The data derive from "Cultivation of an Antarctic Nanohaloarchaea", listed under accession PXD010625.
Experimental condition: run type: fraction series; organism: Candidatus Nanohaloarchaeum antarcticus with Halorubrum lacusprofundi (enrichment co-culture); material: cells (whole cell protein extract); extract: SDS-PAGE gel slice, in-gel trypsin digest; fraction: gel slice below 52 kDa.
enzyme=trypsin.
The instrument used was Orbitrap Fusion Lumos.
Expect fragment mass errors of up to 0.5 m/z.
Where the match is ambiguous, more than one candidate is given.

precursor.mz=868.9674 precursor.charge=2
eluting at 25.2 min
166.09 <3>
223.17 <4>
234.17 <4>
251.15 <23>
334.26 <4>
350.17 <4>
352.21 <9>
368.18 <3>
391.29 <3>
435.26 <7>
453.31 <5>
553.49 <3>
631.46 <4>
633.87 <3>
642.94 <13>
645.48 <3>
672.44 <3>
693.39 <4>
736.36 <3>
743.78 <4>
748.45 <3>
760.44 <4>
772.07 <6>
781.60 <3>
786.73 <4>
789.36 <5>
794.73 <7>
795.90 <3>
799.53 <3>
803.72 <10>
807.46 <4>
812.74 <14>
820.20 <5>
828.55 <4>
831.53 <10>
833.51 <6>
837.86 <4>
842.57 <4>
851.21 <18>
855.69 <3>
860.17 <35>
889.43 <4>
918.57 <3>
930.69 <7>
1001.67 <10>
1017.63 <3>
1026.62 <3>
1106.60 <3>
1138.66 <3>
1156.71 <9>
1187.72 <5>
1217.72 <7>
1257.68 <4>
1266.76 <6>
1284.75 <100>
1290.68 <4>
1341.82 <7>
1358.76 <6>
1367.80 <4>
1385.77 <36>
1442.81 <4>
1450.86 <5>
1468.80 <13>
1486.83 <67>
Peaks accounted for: {"631.46": "y(5)", "760.44": "y(6) +E", "831.53": "y(7) +A", "930.69": "y(8) +V", "1001.67": "y(9) +A", "1187.72": "y(10) +E[Carbamidomethyl]", "1284.75": "y(11) +P", "642.94": "y(11)++", "1385.77": "y(12) +T", "693.39": "y(12)++", "1486.83": "y(13) +T", "812.74": "y(14)++ +H", "251.15": "b(2) +LH", "352.21": "b(3) +T", "453.31": "b(4) +T", "736.36": "b(6) +PE[Carbamidomethyl]", "807.46": "b(7) +A", "1106.60": "b(10) +VAE", "1266.76": "y(11)-H2O", "1367.80": "y(12)-H2O", "1468.80": "y(13)-H2O", "803.72": "y(14)-H2O++", "234.17": "b(2)-NH3", "334.26": "b(3)-H2O", "435.26": "b(4)-H2O", "789.36": "b(7)-H2O", "223.17": "a(2)", "860.17": "prec-H2O++"}
Candidate: LHTTPE[Carbamidomethyl]AVAELNTRK 90%
Mods: carbamidomethylation on E6
Precursor error: -0.8 ppm
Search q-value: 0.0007
Neutral mass: 1735.920 Da